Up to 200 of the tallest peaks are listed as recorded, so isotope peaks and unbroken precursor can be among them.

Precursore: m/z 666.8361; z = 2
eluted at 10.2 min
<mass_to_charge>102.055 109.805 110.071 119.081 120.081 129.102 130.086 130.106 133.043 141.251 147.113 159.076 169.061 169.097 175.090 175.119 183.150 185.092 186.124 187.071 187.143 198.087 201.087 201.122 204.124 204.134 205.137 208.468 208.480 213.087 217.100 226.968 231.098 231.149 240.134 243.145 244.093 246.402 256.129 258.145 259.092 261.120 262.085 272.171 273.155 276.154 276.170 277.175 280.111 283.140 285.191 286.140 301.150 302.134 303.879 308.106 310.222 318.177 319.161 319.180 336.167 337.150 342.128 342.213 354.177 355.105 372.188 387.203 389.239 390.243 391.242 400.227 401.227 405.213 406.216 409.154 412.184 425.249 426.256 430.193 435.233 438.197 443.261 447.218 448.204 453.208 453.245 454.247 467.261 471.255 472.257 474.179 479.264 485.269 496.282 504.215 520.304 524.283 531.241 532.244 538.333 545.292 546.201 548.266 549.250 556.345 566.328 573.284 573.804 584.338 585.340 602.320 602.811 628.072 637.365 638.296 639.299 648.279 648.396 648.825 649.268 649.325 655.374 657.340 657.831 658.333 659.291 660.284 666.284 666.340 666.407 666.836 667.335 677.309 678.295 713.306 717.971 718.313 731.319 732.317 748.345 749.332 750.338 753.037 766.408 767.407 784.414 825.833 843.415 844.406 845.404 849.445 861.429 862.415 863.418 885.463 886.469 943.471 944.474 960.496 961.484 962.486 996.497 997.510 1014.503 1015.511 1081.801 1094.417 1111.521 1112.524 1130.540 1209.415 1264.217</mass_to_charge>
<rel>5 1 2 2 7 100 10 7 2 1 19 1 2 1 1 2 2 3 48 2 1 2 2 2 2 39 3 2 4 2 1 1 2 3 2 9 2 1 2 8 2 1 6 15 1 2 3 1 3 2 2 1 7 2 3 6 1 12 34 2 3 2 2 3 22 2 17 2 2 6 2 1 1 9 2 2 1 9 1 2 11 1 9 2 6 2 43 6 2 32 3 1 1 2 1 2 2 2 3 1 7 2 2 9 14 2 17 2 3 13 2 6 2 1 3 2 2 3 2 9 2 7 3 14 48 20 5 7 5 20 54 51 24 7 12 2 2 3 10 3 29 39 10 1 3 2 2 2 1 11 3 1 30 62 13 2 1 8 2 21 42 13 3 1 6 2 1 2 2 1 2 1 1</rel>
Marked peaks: 129.102 (y1-H2O), 862.415 (y8), 666.836 (prec²⁺), 186.124 (y2-H2O), 657.831 (prec-H2O²⁺), 453.245 (b5-H2O), 961.484 (y9), 204.134 (y2), 749.332 (y7), 319.161 (y3), 471.255 (b5), 667.335 (prec²⁺ M+1), 354.177 (b4-H2O), 658.333 (prec-H2O²⁺ M+1), 147.113 (y1), 372.188 (b4), 566.328 (b6-H2O), 549.250 (y5), 962.486 (y9 M+1), 863.418 (y8 M+1), 584.338 (b6), 678.295 (y6), 844.406 (y8-H2O), 130.086 (y1-NH3), 750.338 (y7 M+1), 731.319 (y7-H2O), 243.145 (int. GGK), 443.261 (a5), 943.471 (y9-H2O), 660.284 (y6-H2O), 301.150 (y3-H2O), 130.106 (y1-H2O M+1), 454.247 (b5-H2O M+1), 448.204 (y4), 1014.503 (b10), 602.320 (y12²⁺), 102.055 (a1), 766.408 (b8-H2O), 472.257 (b5 M+1), 531.241 (y5-H2O), 655.374 (b7), 845.404 (y8-H2O M+1), 342.213 (int. GGKV), 637.365 (b7-H2O), 205.137 (y2 M+1), 573.804 (y11²⁺), 732.317 (y7-H2O M+1), 996.497 (b10-H2O), 556.345 (a6), 885.463 (b9), 784.414 (b8), 169.061 (b2-H2O), 201.087 (int. AE), 1015.511 (b10 M+1), 585.340 (b6 M+1), 187.071 (b2), 244.093 (b3), 1111.521 (b11-H2O), 213.087 (int. ET-H2O), 231.098 (int. ET), 944.474 (y9-H2O M+1), 302.134 (y3-NH3), 545.292 (y10²⁺), 430.193 (y4-H2O), 285.191 (int. GKV), 767.407 (b8-H2O M+1), 532.244 (y5-H2O M+1), 159.076 (a2), 886.469 (b9 M+1), 1112.524 (b11-H2O M+1)
Assignment: EGGKVIAETEN(+0.98)GK, 0.99
Calculated monoisotopic mass: 1331.6569 Da | Error: +0.6 ppm | Intensity explained: 67% | Backbone bonds with an ion: 12 of 12 | Observed mass: 1331.658 Da | Order not shown by the fragments: none

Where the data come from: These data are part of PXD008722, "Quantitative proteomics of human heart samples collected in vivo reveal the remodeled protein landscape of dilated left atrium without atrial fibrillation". Sample organism: Homo sapiens. Experimental condition: material: right atrium biopsy; clinical group: mitral valve regurgitation; fraction: 5. Cleaved with trypsin. Precursors were fragmented using HCD; instrument: Q Exactive.